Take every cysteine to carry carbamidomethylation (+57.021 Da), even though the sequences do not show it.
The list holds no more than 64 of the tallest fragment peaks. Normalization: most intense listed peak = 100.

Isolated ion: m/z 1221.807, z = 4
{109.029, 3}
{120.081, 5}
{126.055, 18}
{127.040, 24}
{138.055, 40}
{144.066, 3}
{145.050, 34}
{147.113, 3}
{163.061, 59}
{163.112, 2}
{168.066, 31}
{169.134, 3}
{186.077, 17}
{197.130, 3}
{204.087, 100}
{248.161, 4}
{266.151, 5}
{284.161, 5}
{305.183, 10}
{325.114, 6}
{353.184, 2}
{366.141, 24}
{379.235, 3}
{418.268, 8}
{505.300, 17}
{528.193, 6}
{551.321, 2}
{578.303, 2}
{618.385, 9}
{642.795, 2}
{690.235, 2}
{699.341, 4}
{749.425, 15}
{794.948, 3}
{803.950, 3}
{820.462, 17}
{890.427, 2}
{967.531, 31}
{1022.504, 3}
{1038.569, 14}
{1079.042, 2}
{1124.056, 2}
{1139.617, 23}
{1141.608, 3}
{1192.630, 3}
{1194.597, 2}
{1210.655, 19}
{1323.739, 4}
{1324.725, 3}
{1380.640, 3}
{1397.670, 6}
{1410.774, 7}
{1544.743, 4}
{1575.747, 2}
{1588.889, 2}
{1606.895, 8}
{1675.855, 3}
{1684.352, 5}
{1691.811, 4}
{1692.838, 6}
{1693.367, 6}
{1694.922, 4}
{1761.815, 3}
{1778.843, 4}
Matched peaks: no ion series assigned
Peptide candidates: unknown
Observed mass: 4883.199 Da

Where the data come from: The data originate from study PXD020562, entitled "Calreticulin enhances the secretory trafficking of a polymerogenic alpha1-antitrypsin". Sample organism: Homo sapiens. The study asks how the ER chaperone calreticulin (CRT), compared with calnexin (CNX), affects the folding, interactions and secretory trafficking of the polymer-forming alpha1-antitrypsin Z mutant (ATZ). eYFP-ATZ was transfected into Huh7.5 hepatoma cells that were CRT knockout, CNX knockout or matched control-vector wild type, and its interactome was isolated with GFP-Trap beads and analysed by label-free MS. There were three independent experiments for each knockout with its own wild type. Conditions of this sample: strain: Huh7.5; material: hepatoma cells; treatment: transfected with eYFP-ATZ; extract: GFP-Trap pull-down of eYFP-ATZ. The enzyme used for digestion was trypsin. Peptide fragmentation: HCD.